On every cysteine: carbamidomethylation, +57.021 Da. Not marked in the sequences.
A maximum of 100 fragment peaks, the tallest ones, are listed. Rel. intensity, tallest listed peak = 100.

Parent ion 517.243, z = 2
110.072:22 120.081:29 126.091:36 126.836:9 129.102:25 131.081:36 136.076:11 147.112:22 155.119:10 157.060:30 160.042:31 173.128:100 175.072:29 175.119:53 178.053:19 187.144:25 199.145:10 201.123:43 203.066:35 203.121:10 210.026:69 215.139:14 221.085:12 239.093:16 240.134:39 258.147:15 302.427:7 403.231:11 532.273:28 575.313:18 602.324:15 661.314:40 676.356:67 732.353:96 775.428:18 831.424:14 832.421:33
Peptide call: SDVAEELDR
Estimated confidence: almost certain
Close rivals: none close
Modified residues: none | Formula: C41H68N12O19 | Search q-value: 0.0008 | Neutral mass: 1032.471 Da | Residues the ladder does not order: S1-D2, L7-D8
Peak labels:
- 175.119: y1
- 403.231: y3
- 532.273: y4
- 661.314: y5
- 732.353: y6
- 831.424: y7
- 203.066: b2
- 175.072: a2

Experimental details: Protein cleavage by trypsin. For these measurements the instrument was Orbitrap Fusion. Multiply charged fragments may be listed at their singly charged m/z, since the data were charge-deconvoluted.